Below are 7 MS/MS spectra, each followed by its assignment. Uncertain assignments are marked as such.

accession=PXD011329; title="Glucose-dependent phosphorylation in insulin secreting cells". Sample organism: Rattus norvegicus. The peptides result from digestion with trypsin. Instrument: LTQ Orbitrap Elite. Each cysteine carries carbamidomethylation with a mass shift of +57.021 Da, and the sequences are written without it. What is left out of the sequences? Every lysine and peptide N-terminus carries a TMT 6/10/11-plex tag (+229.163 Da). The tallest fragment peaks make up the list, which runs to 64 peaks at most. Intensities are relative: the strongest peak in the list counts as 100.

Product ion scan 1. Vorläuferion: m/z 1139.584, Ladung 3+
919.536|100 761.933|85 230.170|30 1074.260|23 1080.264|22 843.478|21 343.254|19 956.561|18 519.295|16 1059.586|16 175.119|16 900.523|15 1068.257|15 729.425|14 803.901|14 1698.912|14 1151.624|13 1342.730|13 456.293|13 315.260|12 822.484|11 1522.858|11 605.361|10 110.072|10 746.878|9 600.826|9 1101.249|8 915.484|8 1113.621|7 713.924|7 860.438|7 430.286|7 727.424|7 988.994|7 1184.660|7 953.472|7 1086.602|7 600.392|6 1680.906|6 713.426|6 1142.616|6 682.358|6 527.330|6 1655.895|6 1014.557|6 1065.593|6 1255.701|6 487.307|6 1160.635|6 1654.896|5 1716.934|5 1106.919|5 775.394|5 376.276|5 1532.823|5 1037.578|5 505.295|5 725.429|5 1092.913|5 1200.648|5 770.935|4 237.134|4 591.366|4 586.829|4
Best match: LSGINEIPRPFS(ph)PPITSNTS(ph)PPPTAPLAR
Estimated confidence: fair
Alternative assignments: LSGINEIPRPFS(ph)PPITS(ph)NTSPPPTAPLAR, speculative; LSGINEIPRPFS(ph)PPIT(ph)SNTSPPPTAPLAR, speculative
The peaks do not settle the modification site.
Neutral mass: 3415.730 Da
Fragment matches for the first candidate:
919.536|100 [y9] 761.933|85 [b12-H3PO4++] 230.170|30 [whole tag] 1074.260|23 [unassigned] 1080.264|22 [unassigned] 843.478|21 [b6] 343.254|19 [b1] 956.561|18 [b7] 519.295|16 [unassigned] 1059.586|16 [unassigned] 175.119|16 [y1] 900.523|15 [unassigned] 1068.257|15 [unassigned] 729.425|14 [unassigned] 803.901|14 [unassigned] 1698.912|14 [y17-H3PO4] 1151.624|13 [unassigned] 1342.730|13 [unassigned] 456.293|13 [y4] 315.260|12 [a1] 822.484|11 [y8] 1522.858|11 [b12-H3PO4] 605.361|10 [b9++] 110.072|10 [unassigned] 746.878|9 [unassigned] 600.826|9 [unassigned] 1101.249|8 [unassigned] 915.484|8 [unassigned] 1113.621|7 [unassigned] 713.924|7 [unassigned] 860.438|7 [unassigned] 430.286|7 [b2] 727.424|7 [b11++] 988.994|7 [unassigned] 1184.660|7 [unassigned] 953.472|7 [unassigned] 1086.602|7 [unassigned] 600.392|6 [b4] 1680.906|6 [unassigned] 713.426|6 [unassigned] 1142.616|6 [unassigned] 682.358|6 [unassigned] 527.330|6 [y5] 1655.895|6 [unassigned] 1014.557|6 [unassigned] 1065.593|6 [unassigned] 1255.701|6 [unassigned] 487.307|6 [b3] 1160.635|6 [unassigned] 1654.896|5 [unassigned] 1716.934|5 [unassigned] 1106.919|5 [precursor-H3PO4+++] 775.394|5 [unassigned] 376.276|5 [unassigned] 1532.823|5 [unassigned] 1037.578|5 [unassigned] 505.295|5 [unassigned] 725.429|5 [y7] 1092.913|5 [unassigned] 1200.648|5 [unassigned] 770.935|4 [unassigned] 237.134|4 [unassigned] 591.366|4 [unassigned] 586.829|4 [unassigned]

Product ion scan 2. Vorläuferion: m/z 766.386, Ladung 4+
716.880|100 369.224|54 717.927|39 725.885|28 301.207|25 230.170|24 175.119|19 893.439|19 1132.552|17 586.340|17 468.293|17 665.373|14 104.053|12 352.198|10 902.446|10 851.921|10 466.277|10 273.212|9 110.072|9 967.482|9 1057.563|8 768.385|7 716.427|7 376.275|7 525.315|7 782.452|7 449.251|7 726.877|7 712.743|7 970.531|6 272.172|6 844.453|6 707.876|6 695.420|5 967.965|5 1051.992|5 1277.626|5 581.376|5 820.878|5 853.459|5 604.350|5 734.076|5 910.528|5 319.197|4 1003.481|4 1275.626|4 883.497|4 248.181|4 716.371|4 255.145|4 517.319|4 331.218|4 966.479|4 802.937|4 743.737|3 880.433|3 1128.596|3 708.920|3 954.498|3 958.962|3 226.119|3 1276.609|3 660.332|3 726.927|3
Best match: TVSSPPTS(ph)PRPGSAATMASSTSNIVPPR
Estimated confidence: fair
Alternative assignments: TVSSPPT(ph)SPRPGSAATMASSTSNIVPPR, speculative; TVSS(ph)PPTSPRPGSAATMASSTSNIVPPR, speculative
The peaks do not settle the modification site.
Neutral mass: 3061.515 Da
Fragment matches for the first candidate:
716.880|100 [unassigned] 369.224|54 [y3] 717.927|39 [unassigned] 725.885|28 [unassigned] 301.207|25 [unassigned] 230.170|24 [whole tag] 175.119|19 [y1] 893.439|19 [b16-H2O++] 1132.552|17 [unassigned] 586.340|17 [b4-H2O] 468.293|17 [y4] 665.373|14 [unassigned] 104.053|12 [imm(M)] 352.198|10 [y3-NH3] 902.446|10 [b16++] 851.921|10 [b15++] 466.277|10 [unassigned] 273.212|9 [unassigned] 110.072|9 [unassigned] 967.482|9 [unassigned] 1057.563|8 [y10] 768.385|7 [unassigned] 716.427|7 [unassigned] 376.275|7 [unassigned] 525.315|7 [unassigned] 782.452|7 [y7] 449.251|7 [unassigned] 726.877|7 [unassigned] 712.743|7 [unassigned] 970.531|6 [y9] 272.172|6 [y2] 844.453|6 [unassigned] 707.876|6 [unassigned] 695.420|5 [y6] 967.965|5 [b17++] 1051.992|5 [unassigned] 1277.626|5 [unassigned] 581.376|5 [y5] 820.878|5 [unassigned] 853.459|5 [b16-H3PO4++] 604.350|5 [b4] 734.076|5 [unassigned] 910.528|5 [unassigned] 319.197|4 [unassigned] 1003.481|4 [b18++] 1275.626|4 [unassigned] 883.497|4 [y8] 248.181|4 [unassigned] 716.371|4 [y14++] 255.145|4 [y2-NH3] 517.319|4 [b3] 331.218|4 [b1] 966.479|4 [unassigned] 802.937|4 [b15-H3PO4++] 743.737|3 [unassigned] 880.433|3 [unassigned] 1128.596|3 [y11] 708.920|3 [unassigned] 954.498|3 [b18-H3PO4++] 958.962|3 [b17-H2O++] 226.119|3 [unassigned] 1276.609|3 [unassigned] 660.332|3 [b10++] 726.927|3 [unassigned]

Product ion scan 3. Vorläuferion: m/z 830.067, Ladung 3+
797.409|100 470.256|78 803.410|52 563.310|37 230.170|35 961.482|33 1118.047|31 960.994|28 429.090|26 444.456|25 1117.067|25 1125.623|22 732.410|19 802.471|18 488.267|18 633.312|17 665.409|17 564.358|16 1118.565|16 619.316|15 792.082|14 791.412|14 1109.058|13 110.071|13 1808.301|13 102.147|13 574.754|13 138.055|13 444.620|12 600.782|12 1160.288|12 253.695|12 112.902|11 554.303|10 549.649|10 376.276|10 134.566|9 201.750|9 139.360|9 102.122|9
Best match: GGGS(ph)PPRDDSQPPEHTSTK
Estimated confidence: good
Intensity explained: 48%
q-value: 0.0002
Taxon: Rattus norvegicus
Neutral mass: 2487.179 Da
Residues the ladder does not order: G1-S4, P5-D9, S10-Q11, P12-E14, S17-T18
Fragment matches:
797.409|100 [precursor-H3PO4+++] 470.256|78 [b4-H3PO4] 803.410|52 [unassigned] 563.310|37 [y8++] 230.170|35 [whole tag] 961.482|33 [unassigned] 1118.047|31 [unassigned] 960.994|28 [y15++] 429.090|26 [unassigned] 444.456|25 [unassigned] 1117.067|25 [unassigned] 1125.623|22 [y8] 732.410|19 [unassigned] 802.471|18 [y5] 488.267|18 [unassigned] 633.312|17 [b11-H3PO4++] 665.409|17 [y4] 564.358|16 [y3] 1118.565|16 [unassigned] 619.316|15 [unassigned] 792.082|14 [unassigned] 791.412|14 [unassigned] 1109.058|13 [unassigned] 110.071|13 [imm(H)] 1808.301|13 [unassigned] 102.147|13 [unassigned] 574.754|13 [b9++] 138.055|13 [unassigned] 444.620|12 [unassigned] 600.782|12 [unassigned] 1160.288|12 [unassigned] 253.695|12 [unassigned] 112.902|11 [unassigned] 554.303|10 [y8-H2O++] 549.649|10 [unassigned] 376.276|10 [y1] 134.566|9 [unassigned] 201.750|9 [unassigned] 139.360|9 [unassigned] 102.122|9 [unassigned]

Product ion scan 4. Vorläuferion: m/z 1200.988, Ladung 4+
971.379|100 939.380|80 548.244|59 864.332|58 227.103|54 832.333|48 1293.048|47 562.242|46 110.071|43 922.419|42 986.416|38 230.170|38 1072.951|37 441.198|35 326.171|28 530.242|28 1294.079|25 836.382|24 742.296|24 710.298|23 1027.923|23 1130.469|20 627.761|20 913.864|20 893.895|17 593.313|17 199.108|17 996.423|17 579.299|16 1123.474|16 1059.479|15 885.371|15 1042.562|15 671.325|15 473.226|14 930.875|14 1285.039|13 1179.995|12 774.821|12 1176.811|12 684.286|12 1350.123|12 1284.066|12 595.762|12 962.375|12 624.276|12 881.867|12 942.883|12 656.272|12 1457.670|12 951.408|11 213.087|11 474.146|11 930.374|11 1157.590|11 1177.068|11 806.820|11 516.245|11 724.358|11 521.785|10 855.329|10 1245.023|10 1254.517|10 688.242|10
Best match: FSEMM(ox)DHMGGDEDVDLPEVDGADDDSQDS(ph)DDEKM(ox)PDLE
Estimated confidence: tentative
Alternative assignments: FSEMM(ox)DHMGGDEDVDLPEVDGADDDS(ph)QDSDDEKM(ox)PDLE, speculative; FSEM(ox)MDHMGGDEDVDLPEVDGADDDS(ph)QDSDDEKM(ox)PDLE, speculative
The peaks do not settle the modification site.
Neutral mass: 4799.923 Da
Fragment matches for the first candidate:
971.379|100 [b15++] 939.380|80 [unassigned] 548.244|59 [unassigned] 864.332|58 [b13++] 227.103|54 [unassigned] 832.333|48 [unassigned] 1293.048|47 [unassigned] 562.242|46 [b7++] 110.071|43 [imm(H)] 922.419|42 [b6-CH4SO] 986.416|38 [b6] 230.170|38 [whole tag] 1072.951|37 [unassigned] 441.198|35 [internal PEVD] 326.171|28 [internal DLP] 530.242|28 [unassigned] 1294.079|25 [unassigned] 836.382|24 [unassigned] 742.296|24 [b11++] 710.298|23 [unassigned] 1027.923|23 [b16++] 1130.469|20 [unassigned] 627.761|20 [b8++] 913.864|20 [b14++] 893.895|17 [unassigned] 593.313|17 [b3] 199.108|17 [unassigned] 996.423|17 [unassigned] 579.299|16 [unassigned] 1123.474|16 [b7] 1059.479|15 [b7-CH4SO] 885.371|15 [unassigned] 1042.562|15 [y7-CH4SO] 671.325|15 [unassigned] 473.226|14 [y4] 930.875|14 [unassigned] 1285.039|13 [unassigned] 1179.995|12 [unassigned] 774.821|12 [unassigned] 1176.811|12 [unassigned] 684.286|12 [unassigned] 1350.123|12 [unassigned] 1284.066|12 [unassigned] 595.762|12 [unassigned] 962.375|12 [b15-H2O++] 624.276|12 [unassigned] 881.867|12 [unassigned] 942.883|12 [unassigned] 656.272|12 [b9++] 1457.670|12 [unassigned] 951.408|11 [unassigned] 213.087|11 [unassigned] 474.146|11 [unassigned] 930.374|11 [unassigned] 1157.590|11 [y8-CH4SO] 1177.068|11 [unassigned] 806.820|11 [b12++] 516.245|11 [unassigned] 724.358|11 [b4] 521.785|10 [unassigned] 855.329|10 [b13-H2O++] 1245.023|10 [unassigned] 1254.517|10 [b8] 688.242|10 [unassigned]

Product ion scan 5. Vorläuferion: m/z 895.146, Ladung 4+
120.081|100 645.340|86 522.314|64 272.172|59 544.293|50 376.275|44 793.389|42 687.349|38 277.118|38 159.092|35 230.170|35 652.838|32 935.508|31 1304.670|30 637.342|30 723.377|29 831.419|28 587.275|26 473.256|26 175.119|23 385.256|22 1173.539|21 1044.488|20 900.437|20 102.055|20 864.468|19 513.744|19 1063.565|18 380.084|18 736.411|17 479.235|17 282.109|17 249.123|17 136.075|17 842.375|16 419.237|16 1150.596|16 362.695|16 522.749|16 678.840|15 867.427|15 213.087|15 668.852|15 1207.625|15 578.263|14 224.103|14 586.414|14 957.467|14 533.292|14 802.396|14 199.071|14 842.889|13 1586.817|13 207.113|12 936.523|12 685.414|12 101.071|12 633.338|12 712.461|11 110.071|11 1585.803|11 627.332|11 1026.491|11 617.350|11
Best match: GGEATWS(ph)GSEFEISFPDS(ph)PGSQAQVDHLPR
Estimated confidence: good
Alternative assignments: GGEATWSGS(ph)EFEISFPDS(ph)PGSQAQVDHLPR, speculative
The peaks do not settle the modification site.
Intensity explained: 69%
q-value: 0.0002
Neutral mass: 3576.555 Da
Residues the ladder does not order: G1-E3, S7-F15, P16-S18
Fragment matches for the first candidate:
120.081|100 [imm(F)] 645.340|86 [b5] 522.314|64 [y4] 272.172|59 [y2] 544.293|50 [b4] 376.275|44 [unassigned] 793.389|42 [y15-H3PO4++] 687.349|38 [y13-H3PO4++] 277.118|38 [internal EF] 159.092|35 [imm(W)] 230.170|35 [whole tag] 652.838|32 [y12++] 935.508|31 [y8] 1304.670|30 [y12] 637.342|30 [y5] 723.377|29 [unassigned] 831.419|28 [b6] 587.275|26 [unassigned] 473.256|26 [b3] 175.119|23 [y1] 385.256|22 [y3] 1173.539|21 [b10-H3PO4] 1044.488|20 [b9-H3PO4] 900.437|20 [b7-H3PO4] 102.055|20 [imm(E)] 864.468|19 [y7] 513.744|19 [unassigned] 1063.565|18 [y9] 380.084|18 [internal PDS(ph)] 736.411|17 [y6] 479.235|17 [unassigned] 282.109|17 [unassigned] 249.123|17 [internal EF-CO] 136.075|17 [unassigned] 842.375|16 [y15++] 419.237|16 [unassigned] 1150.596|16 [y10] 362.695|16 [unassigned] 522.749|16 [unassigned] 678.840|15 [unassigned] 867.427|15 [unassigned] 213.087|15 [internal PD] 668.852|15 [unassigned] 1207.625|15 [y11] 578.263|14 [unassigned] 224.103|14 [unassigned] 586.414|14 [unassigned] 957.467|14 [b8-H3PO4] 533.292|14 [unassigned] 802.396|14 [unassigned] 199.071|14 [unassigned] 842.889|13 [unassigned] 1586.817|13 [unassigned] 207.113|12 [unassigned] 936.523|12 [unassigned] 685.414|12 [unassigned] 101.071|12 [imm(Q)] 633.338|12 [unassigned] 712.461|11 [unassigned] 110.071|11 [imm(H)] 1585.803|11 [unassigned] 627.332|11 [b5-H2O] 1026.491|11 [unassigned] 617.350|11 [unassigned]

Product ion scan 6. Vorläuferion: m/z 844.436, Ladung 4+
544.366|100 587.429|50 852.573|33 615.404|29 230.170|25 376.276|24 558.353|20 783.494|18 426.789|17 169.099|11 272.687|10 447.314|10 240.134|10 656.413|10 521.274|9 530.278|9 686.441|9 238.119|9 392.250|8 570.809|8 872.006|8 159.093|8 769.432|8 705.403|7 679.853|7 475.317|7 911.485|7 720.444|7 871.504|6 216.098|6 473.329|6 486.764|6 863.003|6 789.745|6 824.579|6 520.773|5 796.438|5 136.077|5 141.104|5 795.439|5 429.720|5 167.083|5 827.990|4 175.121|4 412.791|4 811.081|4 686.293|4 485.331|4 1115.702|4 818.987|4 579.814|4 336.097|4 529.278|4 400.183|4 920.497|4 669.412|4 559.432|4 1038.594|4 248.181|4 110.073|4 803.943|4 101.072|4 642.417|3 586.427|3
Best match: KPPAPPS(ph)PVQSQSPSTNWS(ph)PAAPAK
Estimated confidence: good
Intensity explained: 78%
Taxon: Rattus norvegicus
Neutral mass: 3373.715 Da
Residues the ladder does not order: P2-A4, P6-V9, S11-S13, P14-S19
Fragment matches:
544.366|100 [y3] 587.429|50 [b1] 852.573|33 [b4] 615.404|29 [y4] 230.170|25 [whole tag] 376.276|24 [y1] 558.353|20 [b7-H3PO4++] 783.494|18 [y6] 426.789|17 [b4++] 169.099|11 [internal PA] 272.687|10 [y3++] 447.314|10 [y2] 240.134|10 [internal PAA] 656.413|10 [b9-H3PO4++] 521.274|9 [unassigned] 530.278|9 [unassigned] 686.441|9 [y5] 238.119|9 [unassigned] 392.250|8 [y6++] 570.809|8 [unassigned] 872.006|8 [b13-H3PO4++ 13C] 159.093|8 [imm(W)] 769.432|8 [b10++] 705.403|7 [b9++] 679.853|7 [unassigned] 475.317|7 [b5++] 911.485|7 [b13-H2O++] 720.444|7 [b10-H3PO4++] 871.504|6 [b13-H3PO4++] 216.098|6 [internal QS] 473.329|6 [unassigned] 486.764|6 [unassigned] 863.003|6 [unassigned] 789.745|6 [unassigned] 824.579|6 [a4] 520.773|5 [unassigned] 796.438|5 [unassigned] 136.077|5 [unassigned] 141.104|5 [internal PA-CO] 795.439|5 [unassigned] 429.720|5 [unassigned] 167.083|5 [unassigned] 827.990|4 [b12-H3PO4++] 175.121|4 [unassigned] 412.791|4 [unassigned] 811.081|4 [unassigned] 686.293|4 [internal PPS(ph)PVQ] 485.331|4 [unassigned] 1115.702|4 [b7-H3PO4] 818.987|4 [unassigned] 579.814|4 [unassigned] 336.097|4 [internal S(ph)PA] 529.278|4 [unassigned] 400.183|4 [internal SQSP] 920.497|4 [b13++] 669.412|4 [y5-NH3] 559.432|4 [a1] 1038.594|4 [y8-H3PO4] 248.181|4 [unassigned] 110.073|4 [unassigned] 803.943|4 [b11-H2O++] 101.072|4 [imm(Q)] 642.417|3 [unassigned] 586.427|3 [unassigned]

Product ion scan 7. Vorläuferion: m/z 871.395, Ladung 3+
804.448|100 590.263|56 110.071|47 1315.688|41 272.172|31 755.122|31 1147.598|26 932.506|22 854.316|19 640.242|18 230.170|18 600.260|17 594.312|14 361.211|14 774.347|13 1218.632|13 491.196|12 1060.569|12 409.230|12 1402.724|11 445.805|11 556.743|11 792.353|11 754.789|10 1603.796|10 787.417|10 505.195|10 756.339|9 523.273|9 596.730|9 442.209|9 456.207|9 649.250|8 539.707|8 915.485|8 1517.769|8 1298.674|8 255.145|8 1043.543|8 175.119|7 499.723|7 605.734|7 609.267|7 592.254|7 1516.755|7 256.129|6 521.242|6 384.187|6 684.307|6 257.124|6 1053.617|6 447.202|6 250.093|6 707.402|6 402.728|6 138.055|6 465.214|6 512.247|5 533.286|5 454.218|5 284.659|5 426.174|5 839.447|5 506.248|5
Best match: MCS(ph)PSHSNSPASQQPLANHPR
Estimated confidence: firm
Intensity explained: 81%
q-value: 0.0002
Neutral mass: 2611.163 Da
Residues the ladder does not order: S3-H6
Fragment matches:
804.448|100 [y7] 590.263|56 [b3-H3PO4] 110.071|47 [imm(H)] 1315.688|41 [y12] 272.172|31 [y2] 755.122|31 [unassigned] 1147.598|26 [y10] 932.506|22 [y8] 854.316|19 [b5-H2O] 640.242|18 [b9-H2O++] 230.170|18 [whole tag] 600.260|17 [b9-H3PO4++] 594.312|14 [y5] 361.211|14 [b1] 774.347|13 [b5-H3PO4] 1218.632|13 [y11] 491.196|12 [unassigned] 1060.569|12 [y9] 409.230|12 [y3] 1402.724|11 [y13] 445.805|11 [unassigned] 556.743|11 [b8-H3PO4++] 792.353|11 [unassigned] 754.789|10 [unassigned] 1603.796|10 [y15] 787.417|10 [y7-NH3] 505.195|10 [b6++] 756.339|9 [unassigned] 523.273|9 [y4] 596.730|9 [b8-H2O++] 442.209|9 [unassigned] 456.207|9 [b6-H3PO4++] 649.250|8 [b9++] 539.707|8 [b7-H2O++] 915.485|8 [y8-NH3] 1517.769|8 [y14 13C] 1298.674|8 [unassigned] 255.145|8 [y2-NH3] 1043.543|8 [y9-NH3] 175.119|7 [y1] 499.723|7 [b7-H3PO4++] 605.734|7 [b8++] 609.267|7 [unassigned] 592.254|7 [unassigned] 1516.755|7 [y14] 256.129|6 [internal SPA] 521.242|6 [b2] 384.187|6 [internal PASQ] 684.307|6 [b11-H3PO4++] 257.124|6 [internal QQ] 1053.617|6 [unassigned] 447.202|6 [unassigned] 250.093|6 [unassigned] 707.402|6 [y6] 402.728|6 [y7++] 138.055|6 [unassigned] 465.214|6 [unassigned] 512.247|5 [internal PASQQ] 533.286|5 [internal PLANH] 454.218|5 [unassigned] 284.659|5 [unassigned] 426.174|5 [internal SHSN] 839.447|5 [unassigned] 506.248|5 [y4-NH3]